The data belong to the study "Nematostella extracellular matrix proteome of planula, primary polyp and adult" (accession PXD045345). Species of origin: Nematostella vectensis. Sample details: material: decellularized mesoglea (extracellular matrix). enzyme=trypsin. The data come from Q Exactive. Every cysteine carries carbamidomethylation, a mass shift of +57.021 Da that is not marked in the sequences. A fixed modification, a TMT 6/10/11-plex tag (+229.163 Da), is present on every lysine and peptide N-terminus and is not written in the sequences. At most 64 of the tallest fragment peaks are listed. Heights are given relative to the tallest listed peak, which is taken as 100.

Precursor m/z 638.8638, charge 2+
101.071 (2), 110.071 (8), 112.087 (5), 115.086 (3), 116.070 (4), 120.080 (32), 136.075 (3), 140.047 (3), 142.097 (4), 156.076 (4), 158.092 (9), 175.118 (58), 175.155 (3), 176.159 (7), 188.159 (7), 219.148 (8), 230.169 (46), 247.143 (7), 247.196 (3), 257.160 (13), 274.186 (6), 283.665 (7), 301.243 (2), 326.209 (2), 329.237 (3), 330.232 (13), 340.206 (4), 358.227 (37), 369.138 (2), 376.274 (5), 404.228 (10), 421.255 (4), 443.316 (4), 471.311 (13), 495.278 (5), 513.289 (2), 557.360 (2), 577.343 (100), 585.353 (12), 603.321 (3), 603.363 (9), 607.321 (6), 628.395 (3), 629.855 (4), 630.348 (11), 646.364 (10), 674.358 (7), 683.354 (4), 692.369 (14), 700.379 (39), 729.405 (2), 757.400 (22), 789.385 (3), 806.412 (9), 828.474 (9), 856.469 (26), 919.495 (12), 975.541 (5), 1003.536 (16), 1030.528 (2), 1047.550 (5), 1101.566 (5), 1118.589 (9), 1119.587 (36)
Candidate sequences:
1) QINN(+0.98)GVFVR (confidence 99%)
Theoretical neutral mass: 1275.7138 Da | Protein: Large ribosomal subunit protein uL30 (NEMVEDRAFT_v1g245394, A7SHY5) | Residues: 113-121 | Species: Nematostella vectensis | Neutral mass: 1275.713 Da | Order not shown by the fragments: none
Peaks accounted for:
101.071 2 imm(Q)
110.071 8 unknown
112.087 5 imm(R-NH3)
115.086 3 unknown
116.070 4 unknown
120.080 32 imm(F)
136.075 3 unknown
140.047 3 unknown
142.097 4 unknown
156.076 4 unknown
158.092 9 y1-NH3
175.118 58 y1
175.155 3 unknown
176.159 7 unknown
188.159 7 unknown
219.148 8 int VF-CO
230.169 46 cleaved tag
247.143 7 int VF
247.196 3 unknown
257.160 13 y2-NH3
274.186 6 y2
283.665 7 unknown
301.243 2 unknown
326.209 2 unknown
329.237 3 unknown
330.232 13 a1
340.206 4 unknown
358.227 37 b1
369.138 2 unknown
376.274 5 unknown
404.228 10 y3-NH3
421.255 4 y3
443.316 4 a2
471.311 13 b2
495.278 5 unknown
513.289 2 unknown
557.360 2 a3
577.343 100 y5
585.353 12 b3
603.321 3 unknown
603.363 9 unknown
607.321 6 unknown
628.395 3 unknown
629.855 4 p-H2O²⁺
630.348 11 p-NH3²⁺
646.364 10 unknown
674.358 7 unknown
683.354 4 b4-NH3
692.369 14 y6
700.379 39 b4
729.405 2 a5
757.400 22 b5
789.385 3 y7-NH3
806.412 9 y7
828.474 9 a6
856.469 26 b6
919.495 12 y8
975.541 5 a7
1003.536 16 b7
1030.528 2 unknown
1047.550 5 unknown
1101.566 5 unknown
1118.589 9 unknown
1119.587 36 unknown